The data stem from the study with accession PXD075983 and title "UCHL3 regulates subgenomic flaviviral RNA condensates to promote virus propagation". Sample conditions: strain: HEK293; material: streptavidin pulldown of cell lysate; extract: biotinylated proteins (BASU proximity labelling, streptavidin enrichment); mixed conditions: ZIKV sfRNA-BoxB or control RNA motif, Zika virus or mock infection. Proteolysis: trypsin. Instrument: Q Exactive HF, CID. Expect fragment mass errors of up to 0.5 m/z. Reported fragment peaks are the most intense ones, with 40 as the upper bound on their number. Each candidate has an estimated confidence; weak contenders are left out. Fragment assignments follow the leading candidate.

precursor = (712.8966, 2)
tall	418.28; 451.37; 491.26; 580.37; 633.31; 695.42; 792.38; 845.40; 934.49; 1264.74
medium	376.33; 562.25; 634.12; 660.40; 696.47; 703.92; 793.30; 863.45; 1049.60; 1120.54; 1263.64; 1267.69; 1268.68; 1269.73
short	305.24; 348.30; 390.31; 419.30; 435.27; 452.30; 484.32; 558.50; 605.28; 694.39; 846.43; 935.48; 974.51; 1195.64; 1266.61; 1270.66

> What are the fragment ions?
633.31 = b4, 491.26 = b2, 792.38 = y4, 934.49 = y6, 451.37 = y1, 580.37 = y2, 845.40 = b6, 695.42 = y3, 562.25 = b3, 863.45 = y5, 1049.60 = y7, 703.92 = precursor-H2O++, 793.30 = y4 iso1, 376.33 = b1, 634.12 = b4 iso1, 935.48 = y6 iso1, 452.30 = y1 iso1, 348.30 = a1, 974.51 = b7

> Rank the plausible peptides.
[TMTpro]-ADAAPDEK[TMTpro], very strong, 99%